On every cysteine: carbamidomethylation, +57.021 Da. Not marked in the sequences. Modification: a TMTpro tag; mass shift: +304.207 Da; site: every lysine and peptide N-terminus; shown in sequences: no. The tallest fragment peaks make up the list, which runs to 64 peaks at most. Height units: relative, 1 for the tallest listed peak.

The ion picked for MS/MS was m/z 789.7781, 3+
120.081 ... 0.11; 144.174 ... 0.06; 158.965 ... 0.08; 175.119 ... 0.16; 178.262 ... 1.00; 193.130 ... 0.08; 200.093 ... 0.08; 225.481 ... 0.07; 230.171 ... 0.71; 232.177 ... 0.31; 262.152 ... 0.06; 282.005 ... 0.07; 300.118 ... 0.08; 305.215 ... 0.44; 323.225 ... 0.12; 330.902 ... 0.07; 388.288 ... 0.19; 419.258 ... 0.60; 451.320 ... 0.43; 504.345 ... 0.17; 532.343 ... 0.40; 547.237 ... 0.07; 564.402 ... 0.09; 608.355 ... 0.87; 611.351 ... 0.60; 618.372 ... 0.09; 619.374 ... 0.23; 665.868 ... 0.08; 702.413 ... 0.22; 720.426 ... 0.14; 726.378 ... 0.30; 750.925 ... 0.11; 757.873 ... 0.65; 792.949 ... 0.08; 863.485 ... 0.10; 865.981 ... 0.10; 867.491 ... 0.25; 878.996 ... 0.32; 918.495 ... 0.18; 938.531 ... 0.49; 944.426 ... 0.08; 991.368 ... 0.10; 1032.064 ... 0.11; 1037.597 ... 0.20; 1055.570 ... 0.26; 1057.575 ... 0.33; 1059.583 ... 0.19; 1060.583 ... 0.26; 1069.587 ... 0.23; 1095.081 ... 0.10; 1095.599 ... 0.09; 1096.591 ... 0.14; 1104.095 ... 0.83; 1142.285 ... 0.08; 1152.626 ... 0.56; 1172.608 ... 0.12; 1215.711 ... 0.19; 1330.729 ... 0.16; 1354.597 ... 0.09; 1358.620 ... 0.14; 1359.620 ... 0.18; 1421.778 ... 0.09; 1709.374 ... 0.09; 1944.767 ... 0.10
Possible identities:
- NLSTFAVDGKDCK - very strong
Molecular formula: C85[13C]21H174N20[15N]6O31S; Monoisotopic mass: 2366.3086 Da; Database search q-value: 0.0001; Protein's organism: Mus musculus; Precursor neutral mass: 2366.312 Da; Stretches of unproven order: G9-K10
Labelled peaks: y5^2 (608.355); b1 (419.258); y2 (611.351); b8 (1152.626); b6 (938.531); cleaved tag (305.215); y1 (451.320); b2 (532.343); b11^2 (878.996); y3 (726.378); b5 (867.491); b3 (619.374); b4-H2O (702.413); b7 (1037.597); y5 (1215.711); y11^2 (918.495); a2 (504.345); y6 (1330.729); b4 (720.426); y8^2 (750.925); imm F (120.081); y10-H2O^2 (865.981); y6^2 (665.868)

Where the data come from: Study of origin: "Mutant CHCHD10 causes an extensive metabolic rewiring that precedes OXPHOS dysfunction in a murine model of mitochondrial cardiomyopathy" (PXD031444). Origin (species): Mus musculus. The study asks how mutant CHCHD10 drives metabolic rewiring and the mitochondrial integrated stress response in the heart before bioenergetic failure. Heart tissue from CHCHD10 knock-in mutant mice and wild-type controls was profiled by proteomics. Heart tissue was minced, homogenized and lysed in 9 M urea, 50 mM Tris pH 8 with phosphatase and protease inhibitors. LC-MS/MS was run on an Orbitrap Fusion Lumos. Experimental condition: material: heart. Protein cleavage by trypsin. The fragmentation method was HCD, and the measurements were made on Orbitrap Fusion Lumos.